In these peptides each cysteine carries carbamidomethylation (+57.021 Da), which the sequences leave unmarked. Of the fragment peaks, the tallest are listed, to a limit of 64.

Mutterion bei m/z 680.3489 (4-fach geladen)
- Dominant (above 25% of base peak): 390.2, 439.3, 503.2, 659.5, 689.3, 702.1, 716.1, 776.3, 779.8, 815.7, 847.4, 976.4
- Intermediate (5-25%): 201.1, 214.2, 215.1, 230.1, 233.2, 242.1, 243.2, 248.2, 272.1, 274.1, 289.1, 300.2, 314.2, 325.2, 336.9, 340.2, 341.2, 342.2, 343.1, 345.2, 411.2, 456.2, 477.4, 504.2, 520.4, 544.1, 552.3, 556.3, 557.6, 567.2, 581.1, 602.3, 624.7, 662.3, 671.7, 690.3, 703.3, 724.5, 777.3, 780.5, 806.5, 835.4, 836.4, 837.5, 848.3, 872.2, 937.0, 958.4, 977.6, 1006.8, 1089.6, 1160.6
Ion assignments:
659.5	b13(2+)
815.7	b16(2+)
716.1	b14(2+)
503.2	y4
776.3	y6
976.4	y8
779.8	b15(2+)
847.4	y7
390.2	y3
689.3	y5
544.1	b6 or b16(3+)
872.2	b17(2+)
777.3	y6 M+1
977.6	y8 M+1
848.3	y7 M+1
1089.6	y9
504.2	y4 M+1
520.4	b15(3+)
958.4	y8-H2O
690.3	y5 M+1
289.1	y2
345.2	y5(2+)
806.5	b16-H2O(2+)
1160.6	y10
314.2	b4
581.1	y10(2+)
624.7	b18(3+)
Proposed peptide: AKGGTEVHFGEFGIQALEASWITNR
Estimated probability: 0.99
Molecular formula: C122H184N34O37
Mass error: +3.8 ppm
Share of listed intensity explained: 62%
Bonds covered: 12 of 24
Protein's organism: Bacillus subtilis
Residues the ladder does not order: A1-G4, T5-G13, N24-R25

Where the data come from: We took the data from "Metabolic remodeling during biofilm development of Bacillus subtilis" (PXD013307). Sample species: Bacillus subtilis subsp. subtilis NCIB 3610 = ATCC 6051 = DSM 10. Sample details: strain: NCIB 3610; material: pellicle biofilm cells; time: 28 h. The sample was digested using trypsin. Fragmentation used: HCD. Fragments were measured at unit resolution, so match them within 0.5 m/z.